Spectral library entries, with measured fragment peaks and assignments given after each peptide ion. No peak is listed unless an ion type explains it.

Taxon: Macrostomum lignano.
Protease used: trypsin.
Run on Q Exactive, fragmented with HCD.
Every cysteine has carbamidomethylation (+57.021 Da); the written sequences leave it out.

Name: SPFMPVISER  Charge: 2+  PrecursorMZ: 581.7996
104.053   0.019 imm(M)
112.087   0.022 imm(R-NH3)
120.081   0.970 imm(F)
157.097   0.468 a2
167.082   0.017 b2-H2O
169.134   0.133 int(PV-CO)
175.119   0.253 y1
185.092   0.363 b2
197.129   0.152 int(PV)
217.082   0.027 int(SE)
217.134   0.174 int(PF-CO)
245.129   0.185 int(PF)
304.164   0.019 y2
310.213   0.046 int(PVI)
314.150   0.139 b3-H2O
328.169   0.022 int(MPV)
332.161   0.591 b3
350.704   0.104 y6++
374.167   0.048 y3-NH3
376.170   0.024 int(PFM)
391.193   0.055 y3
463.200   0.047 b4
487.250   0.026 y4-NH3
504.279   0.091 y4
603.345   0.053 y5
683.371   0.038 y6-NH3
700.400   1.000 y6
831.440   0.161 y7
978.509   0.150 y8
Confidence: very high, 99%

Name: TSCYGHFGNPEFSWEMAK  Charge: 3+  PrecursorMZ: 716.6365
102.055   0.091 imm(E)
104.053   0.097 imm(M)
110.072   0.437 imm(H)
120.081   1.000 imm(F)
129.102   0.694 y1-H2O
130.086   0.233 y1-NH3
133.043   0.396 imm(C(cam))
136.076   0.357 imm(Y)
147.113   0.304 y1
159.092   0.474 imm(W)
161.092   0.580 a2
189.087   0.215 b2
195.088   0.144 int(GH)
199.108   0.320 int(PE-CO)
200.139   0.127 y2-H2O
201.123   0.108 y2-NH3
218.150   0.300 y2
227.103   0.481 int(PE)
235.107   0.081 int(FS)
274.119   0.115 int(SW)
316.128   0.091 int(WE)
349.190   0.308 y3
358.150   0.099 int(YGH)
403.160   0.112 int(SWE)
460.221   0.095 y4-H2O
478.233   0.201 y4
550.227   0.072 int(EFSW)
562.754   0.073 y9++
664.314   0.155 y5
706.259   0.084 b6
751.345   0.208 y6
898.416   0.190 y7
1024.392   0.106 b9
Confidence: very high, 99%

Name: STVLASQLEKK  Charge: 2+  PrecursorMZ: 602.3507
101.071   0.080 imm(Q)
129.102   0.304 y1-H2O
130.086   0.081 y1-NH3
147.113   0.110 y1
157.133   0.034 int(LA-CO)
161.092   0.219 a2
171.077   0.308 b2-H2O
173.129   0.099 int(TV-CO)
185.129   0.039 int(LA)
185.165   0.180 int(VL-CO)
189.087   0.333 b2
201.123   0.055 int(TV)
213.160   0.129 int(VL)
216.098   0.095 int(SQ)
225.124   0.091 int(LE-H2O)
240.135   0.099 int(EK-H2O)
242.150   0.097 int(QL)
243.133   0.064 int(LE)
257.197   0.048 y2-H2O
258.145   0.034 int(EK)
270.145   1.000 b3-H2O
272.160   0.029 int(LAS)
275.208   0.232 y2
284.196   0.024 int(VLA)
287.134   0.061 int(ASQ)
288.155   0.168 b3
329.181   0.054 int(SQL)
371.227   0.028 int(LEK)
385.244   0.026 int(TVLA)
386.239   0.087 y3-H2O
400.220   0.108 int(LASQ)
401.238   0.061 b4
402.234   0.059 y7++
404.249   0.088 y3
458.223   0.039 int(SQLE)
458.775   0.076 y8++
508.309   0.082 y9++
517.333   0.068 y4
645.389   0.030 y5
732.427   0.311 y6
803.462   0.476 y7
916.545   0.337 y8
1015.607   0.085 y9
Confidence: very high, 99%

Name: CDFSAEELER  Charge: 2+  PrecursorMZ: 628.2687
120.081   1.000 imm(F)
133.043   0.454 a1
175.119   0.569 y1
248.070   0.171 a2
258.054   0.130 b2-H2O
276.065   0.773 b2
417.245   0.169 y3
546.290   0.163 y4
675.331   0.173 y5
746.370   0.209 y6
833.401   0.486 y7
980.467   0.352 y8
Confidence: very high, 99%

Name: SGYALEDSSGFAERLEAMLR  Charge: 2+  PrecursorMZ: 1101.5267
120.081   0.219 imm(F)
136.076   0.268 imm(Y)
157.109   0.026 y1-H2O
157.134   0.034 int(AL-CO)
158.093   0.042 y1-NH3
175.119   0.422 y1
185.129   0.027 int(AL)
215.140   0.052 int(LE-CO)
243.134   0.058 int(LE)
271.177   0.032 y2-NH3
288.203   0.047 y2
292.129   0.029 int(GYA)
308.124   0.173 b3
351.167   0.023 a4
379.161   0.129 b4
419.243   0.025 y3
464.251   0.062 a5
490.281   0.204 y4
492.246   0.035 b5
619.324   0.041 y5
646.843   0.039 y11++
690.357   0.050 y12++
724.869   0.031 y13-H2O++
732.409   0.040 y6
733.875   1.000 y13++
791.388   0.132 y14++
855.909   0.023 y15++
871.480   0.034 y7-NH3
888.509   0.039 y7
947.967   0.034 y17++
1071.556   0.035 y9-NH3
1092.523   0.114 prec-H2O++
1564.743   0.026 y14-NH3
Confidence: very high, 99%